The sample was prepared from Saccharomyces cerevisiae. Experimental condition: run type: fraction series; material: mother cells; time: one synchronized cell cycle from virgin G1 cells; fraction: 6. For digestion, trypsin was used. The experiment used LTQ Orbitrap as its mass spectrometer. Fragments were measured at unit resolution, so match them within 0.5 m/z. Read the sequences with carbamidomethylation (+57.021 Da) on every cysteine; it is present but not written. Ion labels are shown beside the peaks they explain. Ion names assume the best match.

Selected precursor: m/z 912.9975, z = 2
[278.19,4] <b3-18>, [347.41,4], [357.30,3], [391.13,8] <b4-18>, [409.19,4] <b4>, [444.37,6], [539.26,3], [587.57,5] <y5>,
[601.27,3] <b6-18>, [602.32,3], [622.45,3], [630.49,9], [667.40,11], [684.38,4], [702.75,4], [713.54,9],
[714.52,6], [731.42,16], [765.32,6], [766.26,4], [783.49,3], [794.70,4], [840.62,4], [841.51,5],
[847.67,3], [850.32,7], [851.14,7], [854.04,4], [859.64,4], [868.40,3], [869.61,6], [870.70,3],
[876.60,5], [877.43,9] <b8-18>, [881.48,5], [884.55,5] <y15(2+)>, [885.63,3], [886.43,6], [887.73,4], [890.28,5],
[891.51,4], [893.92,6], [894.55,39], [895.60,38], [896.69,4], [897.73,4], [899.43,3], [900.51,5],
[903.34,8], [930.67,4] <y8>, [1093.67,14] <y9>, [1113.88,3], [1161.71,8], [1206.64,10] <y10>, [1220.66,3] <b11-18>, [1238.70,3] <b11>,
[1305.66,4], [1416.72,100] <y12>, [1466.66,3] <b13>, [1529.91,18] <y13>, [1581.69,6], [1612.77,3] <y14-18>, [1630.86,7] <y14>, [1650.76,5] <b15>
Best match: GHTIPIIYVEDEVAIR (prob. 99%)
Error: +1.3 ppm
Share of listed intensity explained: 41%
Protein's organism: Saccharomyces cerevisiae
Observed mass: 1823.980 Da
Residues the ladder does not order: P5-I6, V9-D11, E12-V13, A14-I15